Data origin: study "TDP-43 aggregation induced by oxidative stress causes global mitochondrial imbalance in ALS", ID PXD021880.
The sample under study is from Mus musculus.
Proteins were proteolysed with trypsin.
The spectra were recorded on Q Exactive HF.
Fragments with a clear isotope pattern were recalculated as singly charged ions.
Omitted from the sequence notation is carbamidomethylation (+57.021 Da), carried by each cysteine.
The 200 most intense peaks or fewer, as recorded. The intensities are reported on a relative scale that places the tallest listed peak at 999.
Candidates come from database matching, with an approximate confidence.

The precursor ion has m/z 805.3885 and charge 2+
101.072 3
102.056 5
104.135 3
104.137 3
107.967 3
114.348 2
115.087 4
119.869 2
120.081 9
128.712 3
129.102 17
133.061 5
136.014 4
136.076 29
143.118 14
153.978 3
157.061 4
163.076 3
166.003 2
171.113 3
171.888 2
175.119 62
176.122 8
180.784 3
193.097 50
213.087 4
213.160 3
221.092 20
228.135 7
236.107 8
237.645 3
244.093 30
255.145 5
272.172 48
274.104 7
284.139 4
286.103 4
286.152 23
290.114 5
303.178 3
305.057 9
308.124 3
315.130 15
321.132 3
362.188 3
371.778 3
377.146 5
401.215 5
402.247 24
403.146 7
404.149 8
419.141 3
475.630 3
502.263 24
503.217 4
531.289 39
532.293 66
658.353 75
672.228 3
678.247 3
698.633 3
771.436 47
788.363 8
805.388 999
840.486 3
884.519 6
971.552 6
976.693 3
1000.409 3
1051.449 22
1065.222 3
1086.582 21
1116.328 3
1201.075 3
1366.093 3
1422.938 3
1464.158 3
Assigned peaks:
175.119: y(1) +R
272.172: y(2) +P
401.215: y(3) +E
502.263: y(4) +T
658.353: y(6) +GV
771.436: y(7) +I
884.519: y(8) +I
971.552: y(9) +S
1086.582: y(10) +D
221.092: b(2) +GY
308.124: b(3) +S
255.145: y(2)-NH3
290.114: b(3)-H2O
377.146: b(4)-H2O
193.097: a(2)
805.388: precursor++
143.118: internal IG-CO
171.113: internal IG
419.141: internal SSED
102.056: Imm-E
136.076: Imm-Y
176.122: y(1) isotope
ID: GYSSEDSIIGVTEPR, high, 99%
Modified residues: none; Chemical formula: C68H108N18O27; Mass error: -0.4 ppm; Share of listed intensity explained: 77%; Bonds covered: 11 of 14; Observed mass: 1608.762 Da; Stretches of unproven order: G1-Y2, S4-E5, G10-V11